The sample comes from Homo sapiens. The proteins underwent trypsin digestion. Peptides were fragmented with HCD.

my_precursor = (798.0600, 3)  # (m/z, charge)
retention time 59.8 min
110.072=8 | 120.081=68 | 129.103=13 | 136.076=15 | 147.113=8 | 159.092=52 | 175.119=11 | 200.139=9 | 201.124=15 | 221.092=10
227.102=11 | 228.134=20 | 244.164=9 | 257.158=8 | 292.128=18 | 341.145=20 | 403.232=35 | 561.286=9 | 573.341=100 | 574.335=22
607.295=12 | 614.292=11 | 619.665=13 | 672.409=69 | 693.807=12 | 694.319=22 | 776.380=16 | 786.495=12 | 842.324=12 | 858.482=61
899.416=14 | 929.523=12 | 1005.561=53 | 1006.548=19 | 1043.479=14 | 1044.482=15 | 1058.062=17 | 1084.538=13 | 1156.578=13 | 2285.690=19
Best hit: QVINEGEEPENFFWVGIGAQK via the M+1 peak
P(correct): 85%
Next best: QVINEGEEPEN(deam)FFWVGIGAQK (confidence 5%)
Either deamidation, or the instrument picked a heavier isotope.
Modifications: none
Calculated monoisotopic mass: 2390.1543 Da
Backbone bonds with an ion: 8 of 20
Taxon: Homo sapiens
Ions assigned for the first candidate: 573.341 y6; 672.409 y7; 120.081 imm(F); 858.482 y8; 1005.561 y9; 159.092 imm(W); 403.232 y4; 341.145 PEN internal; 228.134 b2; 899.416 b8; 129.103 y1-18; 227.102 EP internal; 200.139 a2; 147.113 y1